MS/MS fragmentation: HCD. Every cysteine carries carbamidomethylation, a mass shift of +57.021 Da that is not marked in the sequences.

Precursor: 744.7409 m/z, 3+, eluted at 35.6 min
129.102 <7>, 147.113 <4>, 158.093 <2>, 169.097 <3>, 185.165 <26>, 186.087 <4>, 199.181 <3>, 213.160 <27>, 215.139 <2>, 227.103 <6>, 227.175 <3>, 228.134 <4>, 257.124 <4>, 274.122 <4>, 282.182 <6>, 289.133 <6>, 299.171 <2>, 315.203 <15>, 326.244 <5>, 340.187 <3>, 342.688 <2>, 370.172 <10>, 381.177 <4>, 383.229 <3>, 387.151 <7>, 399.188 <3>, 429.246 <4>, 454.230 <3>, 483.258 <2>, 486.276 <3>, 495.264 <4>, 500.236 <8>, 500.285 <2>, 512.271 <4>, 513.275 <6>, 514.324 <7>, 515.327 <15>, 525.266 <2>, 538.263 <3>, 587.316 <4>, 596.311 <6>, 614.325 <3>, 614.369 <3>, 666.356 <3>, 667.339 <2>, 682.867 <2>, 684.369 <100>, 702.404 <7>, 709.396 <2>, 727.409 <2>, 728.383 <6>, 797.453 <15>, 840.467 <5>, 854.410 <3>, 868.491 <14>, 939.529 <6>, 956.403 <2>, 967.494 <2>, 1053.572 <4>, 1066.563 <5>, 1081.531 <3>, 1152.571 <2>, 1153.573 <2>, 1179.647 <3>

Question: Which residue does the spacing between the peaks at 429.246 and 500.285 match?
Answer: The two peaks differ by 71.039; this matches alanine (A), residue mass 71.037.

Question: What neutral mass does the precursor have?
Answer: That works out to 2231.201 Da: (m/z − 1.00728) × 3.

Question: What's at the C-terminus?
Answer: It is lysine (K).

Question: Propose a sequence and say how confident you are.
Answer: VLLCKPEPELNAAIPSANPAK, 99%

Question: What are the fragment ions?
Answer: 129.10 y1-H2O | 147.11 y1 | 158.09 int. NA-CO | 169.10 int. PA | 185.17 a2 | 186.09 int. NA | 199.18 int. LL-CO | 213.16 b2 | 227.10 int. PE | 227.18 int. LL | 228.13 int. LN | 257.12 int. NAA | 274.12 int. LC | 282.18 int. AIP | 289.13 int. CK | 299.17 int. LNA | 315.20 y3 | 326.24 b3 | 340.19 int. PEL | 342.69 y7^2+ | 370.17 int. PSAN | 429.25 y4 | 454.23 int. PELN | 483.26 y5-NH3 | 486.28 b4 | 500.29 y5 | 525.27 b9-NH3^2+ | 538.26 int. PSANPA | 587.32 y6 | 614.37 b5 | 666.36 y7-H2O | 667.34 y7-NH3 | 682.87 b12^2+ | 684.37 y7 | 797.45 y8 | 840.47 b7 | 868.49 y9 | 939.53 y10 | 1053.57 y11 | 1066.56 b9 | 1179.65 b10

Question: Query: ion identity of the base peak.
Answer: That's y7 at m/z 684.369, in other words the last 7 residues (PSANPAK), charge 1+.

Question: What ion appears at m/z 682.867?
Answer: The ion b12^2+ gives the peak at m/z 682.867; it corresponds to the first 12 residues (VLLCKPEPELNA), charge 2+.